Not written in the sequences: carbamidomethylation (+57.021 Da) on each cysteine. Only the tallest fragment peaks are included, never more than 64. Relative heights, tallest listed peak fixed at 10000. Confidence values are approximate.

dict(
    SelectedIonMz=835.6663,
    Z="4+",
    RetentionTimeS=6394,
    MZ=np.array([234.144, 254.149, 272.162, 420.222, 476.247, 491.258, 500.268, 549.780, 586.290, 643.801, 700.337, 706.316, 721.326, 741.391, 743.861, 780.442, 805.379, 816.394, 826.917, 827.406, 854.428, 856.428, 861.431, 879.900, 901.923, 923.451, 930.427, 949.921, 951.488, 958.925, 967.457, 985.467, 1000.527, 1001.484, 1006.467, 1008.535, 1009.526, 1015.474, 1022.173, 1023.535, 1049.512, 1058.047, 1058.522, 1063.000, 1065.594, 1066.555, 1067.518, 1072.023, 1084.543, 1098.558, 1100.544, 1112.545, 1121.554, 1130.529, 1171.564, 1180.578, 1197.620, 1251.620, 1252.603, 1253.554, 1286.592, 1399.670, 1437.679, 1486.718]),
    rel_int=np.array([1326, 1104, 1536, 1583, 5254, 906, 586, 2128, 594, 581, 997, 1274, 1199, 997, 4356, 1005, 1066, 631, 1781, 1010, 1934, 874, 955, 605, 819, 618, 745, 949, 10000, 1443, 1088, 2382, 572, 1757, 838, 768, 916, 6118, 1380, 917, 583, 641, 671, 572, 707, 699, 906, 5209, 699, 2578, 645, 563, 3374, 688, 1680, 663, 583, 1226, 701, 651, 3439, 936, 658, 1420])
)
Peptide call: SGPQDHVFVYFTDHGATGLLVFPNEDLHVK - probable
Share of listed intensity explained: 53% | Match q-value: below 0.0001 | Protein: Legumain (Lgmn, G3I1H5) | Protein positions: 140-169 | Measured neutral mass: 3338.636 Da
Fragment ions: 854.43 y7; 951.49 y8; 476.25 y8^2; 1098.56 y9; 549.78 y9^2; 1197.62 y10; 721.33 b7; 967.46 b9; 1130.53 b10; 879.90 b16^2; 930.43 b17^2; 958.93 b18^2; 1015.47 b19^2; 1072.02 b20^2; 1121.55 b21^2; 1180.58 y10-17; 1023.54 y19-17^2; 949.92 b18-18^2; 1006.47 b19-18^2; 1063.00 b20-18^2; 1112.55 b21-18^2; 254.15 internal TGL-18; 272.16 internal TGL; 706.32 internal PNEDLH

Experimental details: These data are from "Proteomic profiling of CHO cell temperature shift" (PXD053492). The sample derives from Cricetulus griseus. The enzyme used for digestion was trypsin. Instrument: Orbitrap Eclipse, HCD.